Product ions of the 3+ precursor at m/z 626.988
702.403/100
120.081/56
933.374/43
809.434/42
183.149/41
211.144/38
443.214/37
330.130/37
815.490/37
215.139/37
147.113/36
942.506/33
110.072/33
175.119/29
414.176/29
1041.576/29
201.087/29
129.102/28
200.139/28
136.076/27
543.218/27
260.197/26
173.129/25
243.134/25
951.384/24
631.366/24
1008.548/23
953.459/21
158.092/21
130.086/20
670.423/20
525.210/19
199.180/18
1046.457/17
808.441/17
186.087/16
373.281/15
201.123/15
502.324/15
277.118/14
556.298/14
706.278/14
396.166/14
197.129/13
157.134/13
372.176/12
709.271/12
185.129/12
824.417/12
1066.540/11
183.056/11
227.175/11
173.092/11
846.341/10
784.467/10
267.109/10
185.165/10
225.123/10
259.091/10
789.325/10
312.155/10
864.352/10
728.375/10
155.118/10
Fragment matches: 147.113 = y1 +K, 260.197 = y2 +L, 373.281 = y3 +L, 502.324 = y4 +E, 631.366 = y5 +E, 702.403 = y6 +A, 815.490 = y7 +I, 277.118 = b2 +EF, 414.176 = b3 +H, 543.218 = b4 +E, 706.278 = b5 +Y, 864.352 = b7 +TG, 951.384 = b8 +S, 129.102 = y1-H2O, 130.086 = y1-NH3, 396.166 = b3-H2O, 525.210 = b4-H2O, 789.325 = b6-H2O, 846.341 = b7-H2O, 933.374 = b8-H2O, 1046.457 = b9-H2O, 157.134 = internal IA-CO, 173.092 = internal AE-CO, 173.129 = internal SL-CO, 185.129 = internal IA, 199.180 = internal LI-CO, 201.087 = internal AE, 201.123 = internal SL, 215.139 = internal EL-CO, 225.123 = internal EL-H2O, 227.175 = internal LI, 243.134 = internal EL, 259.091 = internal EE, 267.109 = internal HE, 330.130 = internal AEE, 372.176 = internal EEL, 443.214 = internal IAEE, 110.072 = immonium H, 120.081 = immonium F, 136.076 = immonium Y
Interpretation: EFHEYTGSLIAEELLK 0.99
Formula: C86H131N19O28
Theoretical neutral mass: 1877.9411 Da
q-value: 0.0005
Neutral mass: 1877.942 Da
Residues the ladder does not order: E1-F2, T6-G7

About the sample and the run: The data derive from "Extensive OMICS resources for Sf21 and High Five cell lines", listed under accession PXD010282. Species in the dataset: Spodoptera frugiperda and Trichoplusia ni. The protein sample was treated with trypsin for digestion. Note that fragments of known charge are reported as if singly charged.